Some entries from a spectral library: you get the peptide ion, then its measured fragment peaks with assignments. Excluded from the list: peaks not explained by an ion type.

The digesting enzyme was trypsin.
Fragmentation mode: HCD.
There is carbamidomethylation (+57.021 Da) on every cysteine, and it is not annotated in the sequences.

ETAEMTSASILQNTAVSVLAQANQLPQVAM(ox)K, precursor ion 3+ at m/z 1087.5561
	peak 147.112 37 "y1"
	peak 200.102 44 "AQ internal"
	peak 201.087 69 "AE internal"
	peak 226.118 106 "PQ internal"
	peak 243.109 42 "QN internal"
	peak 284.125 57 "b3-18"
	peak 294.148 149 "y2"
	peak 301.187 79 "y3-64"
	peak 302.134 51 "b3"
	peak 313.186 41 "LAQ internal"
	peak 314.146 43 "QAN internal"
	peak 325.186 109 "PQV internal"
	peak 365.185 367 "y3"
	peak 396.224 66 "PQVA internal"
	peak 413.166 102 "b4-18"
	peak 431.177 88 "b4"
	peak 433.176 43 "TAEM internal"
	peak 464.253 120 "y4"
	peak 544.207 57 "b5-18"
	peak 562.212 49 "b5"
	peak 625.366 350 "y6-64"
	peak 645.252 86 "b6-18"
	peak 663.262 57 "b6"
	peak 689.365 999 "y6"
	peak 732.287 47 "b7-18"
	peak 802.450 191 "y7"
	peak 803.325 93 "b8-18"
	peak 821.334 65 "b8"
	peak 890.352 89 "b9-18"
	peak 930.505 43 "y8"
	peak 980.557 65 "y9-64"
	peak 1003.442 100 "b10-18"
	peak 1044.548 156 "y9"
	peak 1051.589 79 "y10-64"
	peak 1115.590 130 "y10"
	peak 1134.543 39 "b11"
	peak 1179.646 40 "y11-64"
	peak 1226.625 56 "y11-17"
	peak 1243.640 104 "y11"
	peak 1314.677 140 "y12"
	peak 1427.761 85 "y13"
	peak 1428.769 88 "y13 isotope"
	peak 1613.862 58 "y15"
Certainty: secure, 99%